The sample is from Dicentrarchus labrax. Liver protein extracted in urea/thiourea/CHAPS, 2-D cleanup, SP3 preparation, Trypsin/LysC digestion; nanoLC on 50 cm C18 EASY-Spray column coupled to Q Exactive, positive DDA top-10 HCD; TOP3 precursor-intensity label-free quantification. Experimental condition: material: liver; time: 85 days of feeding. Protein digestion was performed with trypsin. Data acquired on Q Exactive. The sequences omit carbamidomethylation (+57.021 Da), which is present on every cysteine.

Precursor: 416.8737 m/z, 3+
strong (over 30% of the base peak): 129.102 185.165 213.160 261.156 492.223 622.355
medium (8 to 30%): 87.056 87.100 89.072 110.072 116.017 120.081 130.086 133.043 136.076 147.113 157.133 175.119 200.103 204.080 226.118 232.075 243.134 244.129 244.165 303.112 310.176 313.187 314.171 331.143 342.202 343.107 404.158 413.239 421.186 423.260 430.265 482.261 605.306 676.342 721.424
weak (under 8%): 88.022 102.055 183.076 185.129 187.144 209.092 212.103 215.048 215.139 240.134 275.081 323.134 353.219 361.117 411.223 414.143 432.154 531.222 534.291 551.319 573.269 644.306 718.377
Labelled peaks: immonium N (87.056), immonium E (102.055), y1-H2O (129.102), y1-NH3 (130.086), immonium C(cam) (133.043), y1 (147.113), AI-CO internal (157.133), AI internal (185.129), a2 (185.165), AC-CO internal (204.080), b2 (213.160), LE-CO internal (215.139), AC internal (232.075), LE internal (243.134), y2-NH3 (244.129), y2 (261.156), CN internal (275.081), ACA internal (303.112), LEA internal (314.171), b3 (342.202), EAC-H2O internal (343.107), EAC internal (361.117), y3-NH3 (404.158), b4 (413.239), y3 (421.186), EACA internal (432.154), y4 (492.223), b5 (573.269), y5 (605.306), b6 (644.306), y6 (676.342)
Interpretation: VLEACAIACNK
How sure: confident
Modifications: only the fixed ones
Formula: C51H89N15O17S2
Backbone bonds with an ion: 9 of 10
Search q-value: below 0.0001
Measured neutral mass: 1247.599 Da
Order not shown by the fragments: V1-L2
Probably co-isolated: LVAQLYK, 2+, precursor 417.76. Ions: y2 (310.176), y3 (423.260), y4 (551.319), y5 (622.355), y6 (721.424)